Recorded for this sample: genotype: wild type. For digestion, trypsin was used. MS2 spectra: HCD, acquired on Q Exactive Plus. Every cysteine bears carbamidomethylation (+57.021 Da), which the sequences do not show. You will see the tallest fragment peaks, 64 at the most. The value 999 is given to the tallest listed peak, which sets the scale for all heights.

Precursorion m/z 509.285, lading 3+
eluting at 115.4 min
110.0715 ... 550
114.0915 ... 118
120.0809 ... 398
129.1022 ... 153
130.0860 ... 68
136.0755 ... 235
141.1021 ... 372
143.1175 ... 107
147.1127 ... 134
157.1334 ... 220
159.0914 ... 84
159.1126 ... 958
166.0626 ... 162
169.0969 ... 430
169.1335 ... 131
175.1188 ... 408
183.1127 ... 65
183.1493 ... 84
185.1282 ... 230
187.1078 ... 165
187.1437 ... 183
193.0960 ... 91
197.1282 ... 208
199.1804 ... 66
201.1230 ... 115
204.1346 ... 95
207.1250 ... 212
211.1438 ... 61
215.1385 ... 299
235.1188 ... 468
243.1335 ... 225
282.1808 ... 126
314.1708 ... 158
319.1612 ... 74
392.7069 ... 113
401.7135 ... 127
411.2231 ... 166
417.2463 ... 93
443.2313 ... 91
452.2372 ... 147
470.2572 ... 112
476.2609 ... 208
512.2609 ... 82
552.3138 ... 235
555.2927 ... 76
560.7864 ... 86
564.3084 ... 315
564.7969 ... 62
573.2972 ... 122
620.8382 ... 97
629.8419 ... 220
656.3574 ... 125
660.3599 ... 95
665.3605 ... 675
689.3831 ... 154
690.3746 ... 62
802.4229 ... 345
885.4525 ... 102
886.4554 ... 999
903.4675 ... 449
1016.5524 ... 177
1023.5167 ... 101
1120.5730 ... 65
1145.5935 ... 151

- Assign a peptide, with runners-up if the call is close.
  1. VPALEITHTFLER [almost certain]

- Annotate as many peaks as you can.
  {"H immonium": 110.0715, "F immonium": 120.0809, "internal-PA-28": 141.1021, "internal-AL-28": 157.1334, "internal-PA": 169.0969, "a2": 169.1335, "y1": 175.1188, "internal-AL": 185.1282, "internal-IT-28": 187.1437, "b2": 197.1282, "internal-IT": 215.1385, "internal-LE": 243.1335, "internal-PAL": 282.1808, "internal-ALE": 314.1708, "y6-18^2": 392.7069, "y6^2": 401.7135, "internal-PALE": 411.2231, "y3": 417.2463, "y7-18^2": 443.2313, "y7^2": 452.2372, "y12^3": 476.2609, "y4": 564.3084, "y9^2": 573.2972, "y10-18^2": 620.8382, "y10^2": 629.8419, "y11-18^2": 656.3574, "y5": 665.3605, "y6": 802.4229, "y7-18": 885.4525, "y7": 903.4675, "y8": 1016.5524, "y9": 1145.5935}